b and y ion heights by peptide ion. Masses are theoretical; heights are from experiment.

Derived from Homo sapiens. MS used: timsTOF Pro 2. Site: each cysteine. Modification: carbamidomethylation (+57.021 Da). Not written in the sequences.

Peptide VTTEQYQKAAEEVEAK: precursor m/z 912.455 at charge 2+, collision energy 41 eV
{347.193, 56.8%} (y3)
{431.214, 100.0%} (b4)
{575.304, 64.8%} (y5)
{722.336, 68.2%} (b6)
{775.383, 83.0%} (y7)
{846.420, 79.5%} (y8)
{850.394, 56.8%} (b7)
{974.515, 52.3%} (y9)
{978.489, 54.5%} (b8)
{1049.526, 45.5%} (b9)
{1102.574, 77.3%} (y10)
{1265.637, 93.2%} (y11)
{1477.717, 51.1%} (b13)

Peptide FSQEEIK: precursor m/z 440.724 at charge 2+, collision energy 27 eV
{235.108, 7.3%} (b2)
{260.197, 6.4%} (y2)
{363.166, 7.7%} (b3)
{389.239, 5.8%} (y3)
{492.209, 6.0%} (b4)
{518.282, 18.9%} (y4)
{621.251, 9.2%} (b5)
{646.341, 21.1%} (y5)
{733.373, 100.0%} (y6)
{734.336, 3.5%} (b6)

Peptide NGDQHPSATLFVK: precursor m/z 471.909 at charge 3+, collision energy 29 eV
{246.181, 19.9%} (y2)
{287.099, 49.7%} (b3)
{393.250, 30.9%} (y3)
{431.755, 40.3%} (y8²⁺)
{500.285, 22.7%} (y9²⁺)
{506.334, 50.8%} (y4)
{552.216, 16.0%} (b5)
{607.381, 38.7%} (y5)
{650.338, 5.5%} (y12²⁺)
{678.419, 26.5%} (y6)
{765.451, 18.8%} (y7)
{862.503, 100.0%} (y8)
{999.562, 20.4%} (y9)

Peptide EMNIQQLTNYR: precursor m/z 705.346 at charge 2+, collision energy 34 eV
{261.090, 11.4%} (b2)
{338.182, 8.6%} (y2)
{375.133, 30.5%} (b3)
{452.225, 20.9%} (y3)
{488.217, 24.1%} (b4)
{553.273, 44.5%} (y4)
{616.276, 8.8%} (b5)
{666.357, 50.9%} (y5)
{744.334, 2.8%} (b6)
{794.416, 76.6%} (y6)
{857.419, 7.3%} (b7)
{922.474, 100.0%} (y7)
{958.466, 2.0%} (b8)
{1035.558, 18.3%} (y8)
{1072.509, 1.4%} (b9)
{1149.601, 7.8%} (y9)
{1235.573, 0.7%} (b10)
{1280.642, 2.7%} (y10)

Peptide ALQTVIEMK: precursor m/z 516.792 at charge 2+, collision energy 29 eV
{278.153, 68.4%} (y2)
{313.187, 7.4%} (b3)
{407.196, 31.6%} (y3)
{414.235, 29.1%} (b4)
{513.303, 25.3%} (b5)
{520.280, 100.0%} (y4)
{619.348, 61.0%} (y5)
{626.387, 26.0%} (b6)
{720.396, 95.1%} (y6)
{848.455, 88.4%} (y7)
{961.539, 4.6%} (y8)

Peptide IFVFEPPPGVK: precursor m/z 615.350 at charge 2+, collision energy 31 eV
{261.160, 28.7%} (b2)
{360.228, 22.9%} (b3)
{400.255, 8.0%} (y4)
{497.308, 20.5%} (y5)
{507.297, 16.2%} (b4)
{594.361, 100.0%} (y6)
{636.339, 7.0%} (b5)
{723.404, 31.7%} (y7)
{733.392, 5.0%} (b6)
{830.445, 3.1%} (b7)
{870.472, 46.6%} (y8)
{927.497, 4.9%} (b8)
{969.540, 33.7%} (y9)
{984.519, 6.2%} (b9)
{1116.609, 10.5%} (y10)

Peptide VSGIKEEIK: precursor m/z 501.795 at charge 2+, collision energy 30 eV
{260.197, 72.9%} (y2)
{357.213, 89.4%} (b4)
{389.239, 55.3%} (y3)
{614.351, 100.0%} (b6)
{646.377, 60.0%} (y5)
{743.393, 64.7%} (b7)
{759.461, 36.5%} (y6)
{816.483, 89.4%} (y7)
{856.477, 75.3%} (b8)
{903.515, 12.9%} (y8)

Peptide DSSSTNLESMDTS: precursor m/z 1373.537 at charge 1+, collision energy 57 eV
{478.178, 62.5%} (b5)
{540.197, 18.8%} (y5)
{592.221, 8.6%} (b6)
{669.240, 52.3%} (y6)
{705.305, 85.9%} (b7)
{782.324, 59.4%} (y7)
{834.348, 100.0%} (b8)
{896.367, 29.7%} (y8)
{921.380, 60.2%} (b9)
{997.414, 27.3%} (y9)
{1052.420, 51.6%} (b10)
{1084.446, 8.6%} (y10)
{1167.447, 39.8%} (b11)
{1171.478, 32.8%} (y11)
{1268.495, 63.3%} (b12)

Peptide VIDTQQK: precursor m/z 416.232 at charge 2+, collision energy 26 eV
{275.171, 46.0%} (y2)
{328.187, 34.9%} (b3)
{504.278, 28.6%} (y4)
{619.305, 55.6%} (y5)
{685.352, 60.3%} (b6)
{732.389, 100.0%} (y6)

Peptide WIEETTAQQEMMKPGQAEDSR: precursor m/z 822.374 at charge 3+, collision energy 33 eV
{262.151, 40.0%} (y2)
{300.171, 20.0%} (b2)
{429.213, 18.3%} (b3)
{430.199, 72.5%} (y8²⁺)
{558.256, 54.2%} (b4)
{625.287, 64.2%} (y11²⁺)
{659.304, 8.3%} (b5)
{689.808, 39.2%} (y12²⁺)
{753.837, 99.2%} (y13²⁺)
{760.351, 40.8%} (b6)
{762.338, 27.5%} (y7)
{803.866, 78.3%} (b13²⁺)
{817.867, 41.7%} (y14²⁺)
{831.388, 57.5%} (b7)
{853.385, 44.2%} (y15²⁺)
{859.390, 48.3%} (y8)
{903.909, 60.0%} (y16²⁺)
{954.433, 69.2%} (y17²⁺)
{959.447, 18.3%} (b8)
{987.485, 60.0%} (y9)
{1018.954, 75.0%} (y18²⁺)
{1083.476, 100.0%} (y19²⁺)
{1087.505, 40.8%} (b9)
{1118.526, 8.3%} (y10)
{1140.018, 65.0%} (y20²⁺)
{1216.548, 43.3%} (b10)
{1506.667, 35.0%} (y13)

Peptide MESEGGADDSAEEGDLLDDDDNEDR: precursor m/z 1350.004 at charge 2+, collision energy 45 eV
{648.258, 71.7%} (y5)
{878.312, 56.6%} (y7)
{993.339, 86.8%} (y8)
{1106.423, 100.0%} (y9)
{1219.507, 81.2%} (y10)